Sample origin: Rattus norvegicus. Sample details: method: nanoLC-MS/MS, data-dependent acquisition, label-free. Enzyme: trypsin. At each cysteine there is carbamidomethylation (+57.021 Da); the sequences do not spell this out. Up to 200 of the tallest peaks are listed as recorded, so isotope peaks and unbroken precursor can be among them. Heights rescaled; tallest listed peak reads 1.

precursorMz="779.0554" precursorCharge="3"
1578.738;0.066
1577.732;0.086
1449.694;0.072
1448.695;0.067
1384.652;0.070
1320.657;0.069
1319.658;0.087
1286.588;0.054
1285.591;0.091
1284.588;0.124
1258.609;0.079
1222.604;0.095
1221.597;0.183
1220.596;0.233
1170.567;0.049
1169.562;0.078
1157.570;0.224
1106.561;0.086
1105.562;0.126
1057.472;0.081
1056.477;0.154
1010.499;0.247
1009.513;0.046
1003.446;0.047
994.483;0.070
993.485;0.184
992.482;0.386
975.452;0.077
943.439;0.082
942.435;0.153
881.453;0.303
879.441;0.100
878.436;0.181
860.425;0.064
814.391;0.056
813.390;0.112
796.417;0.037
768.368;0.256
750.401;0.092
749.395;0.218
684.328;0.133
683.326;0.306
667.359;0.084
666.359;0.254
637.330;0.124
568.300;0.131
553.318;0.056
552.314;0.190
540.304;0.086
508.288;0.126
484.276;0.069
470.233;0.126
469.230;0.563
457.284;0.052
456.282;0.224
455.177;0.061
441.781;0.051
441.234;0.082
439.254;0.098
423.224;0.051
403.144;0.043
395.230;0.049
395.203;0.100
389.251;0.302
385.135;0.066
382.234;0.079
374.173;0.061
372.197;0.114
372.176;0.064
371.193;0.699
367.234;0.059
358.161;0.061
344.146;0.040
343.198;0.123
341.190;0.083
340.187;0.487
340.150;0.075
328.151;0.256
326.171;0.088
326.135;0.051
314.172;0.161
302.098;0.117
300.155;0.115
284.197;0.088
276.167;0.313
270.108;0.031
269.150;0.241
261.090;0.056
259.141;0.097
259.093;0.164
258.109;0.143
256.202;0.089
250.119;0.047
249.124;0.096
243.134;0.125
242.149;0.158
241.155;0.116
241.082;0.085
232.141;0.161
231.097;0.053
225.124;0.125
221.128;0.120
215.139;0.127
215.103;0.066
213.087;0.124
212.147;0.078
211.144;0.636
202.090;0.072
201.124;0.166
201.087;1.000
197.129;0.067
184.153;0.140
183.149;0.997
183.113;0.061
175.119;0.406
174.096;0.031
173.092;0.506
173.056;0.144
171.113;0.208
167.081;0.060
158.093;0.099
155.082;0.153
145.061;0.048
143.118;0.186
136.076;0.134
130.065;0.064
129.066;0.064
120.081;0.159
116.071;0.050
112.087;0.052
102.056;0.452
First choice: AELGIPLEEVDLNEM[+15.9949]NYLTR
Confidence in the match: high
Competing matches: none in contention
Mods: oxidation on M15
Elemental formula: C101H163N25O36S
Calculated monoisotopic mass: 2334.1413 Da
Precursor mass error: +1.3 ppm
Matched intensity: 56%
Backbone bonds with an ion: 14 of 19
Protein: Isopentenyl-diphosphate Delta-isomerase 1 (Idi1, O35760)
Position in protein: 114-133
Precursor neutral mass: 2334.144 Da
Order not fixed by the main ion series: A1-E2, P6-V10
Fragment ions:
Imm-E: 102.056
Imm-R-NH3: 112.087
Imm-Y: 136.076
y1-NH3: 158.093
a2: 173.092
a2 13C: 174.096
y1: 175.119
b2: 201.087
b2 13C: 202.090
y2-NH3: 259.141
y2: 276.167
internal-LGI: 284.197
internal-ELG: 300.155
b3: 314.172
internal-EVD-H2O: 326.135
internal-EEV-H2O: 340.150
internal-PLE: 340.187
internal-PLE 13C: 341.190
a4: 343.198
internal-EVD: 344.146
internal-EEV: 358.161
b4: 371.193
internal-LEE: 372.176
b4 13C: 372.197
y3: 389.251
a5: 456.282
a5 13C: 457.284
internal-PLEE: 469.230
internal-PLEE 13C: 470.233
b5: 484.276
y4: 552.314
y4 13C: 553.318
internal-PLEEV: 568.300
y5: 666.359
y5 13C: 667.359
y11-H2O(2+): 683.326
y6-CH4SO: 749.395
y6-CH4SO 13C: 750.401
y6: 813.390
y6 13C: 814.391
y7-CH4SO: 878.436
y7-CH4SO 13C: 879.441
y7: 942.435
y7 13C: 943.439
y8-CH4SO: 992.482
y8-CH4SO 13C: 993.485
y8-CH4SO 13C2: 994.483
y8: 1056.477
y8 13C: 1057.472
y9-CH4SO: 1105.562
y9-CH4SO 13C: 1106.561
y9: 1169.562
y9 13C: 1170.567
y10-CH4SO: 1220.596
y10-CH4SO 13C: 1221.597
y10-CH4SO 13C2: 1222.604
y10: 1284.588
y10 13C: 1285.591
y10 13C2: 1286.588
y11-CH4SO: 1319.658
y11-CH4SO 13C: 1320.657
y12-CH4SO: 1448.695
y12-CH4SO 13C: 1449.694